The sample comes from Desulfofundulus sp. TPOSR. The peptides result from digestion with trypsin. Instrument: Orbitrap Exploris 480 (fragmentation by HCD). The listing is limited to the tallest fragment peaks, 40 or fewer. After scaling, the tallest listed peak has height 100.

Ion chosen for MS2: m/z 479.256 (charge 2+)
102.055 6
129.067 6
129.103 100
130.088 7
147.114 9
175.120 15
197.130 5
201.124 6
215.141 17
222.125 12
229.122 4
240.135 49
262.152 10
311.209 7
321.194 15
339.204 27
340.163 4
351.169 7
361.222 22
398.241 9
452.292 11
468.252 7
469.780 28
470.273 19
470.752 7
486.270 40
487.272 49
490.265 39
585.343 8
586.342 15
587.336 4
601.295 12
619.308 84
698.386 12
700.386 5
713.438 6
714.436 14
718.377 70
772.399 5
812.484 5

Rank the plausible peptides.
(-17.03)-QKVEESVR (confidence 99%)

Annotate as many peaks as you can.
immonium E: 102.055
y1: 175.120
VE-CO internal: 201.124
b2-H2O: 222.125
VE internal: 229.122
b2: 240.135
a3: 311.209
b3-H2O: 321.194
b3: 339.204
y3: 361.222
b4: 468.252
y4: 490.265
y5-H2O: 601.295
y5: 619.308
y6: 718.377

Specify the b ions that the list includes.
b2, b3 and b4.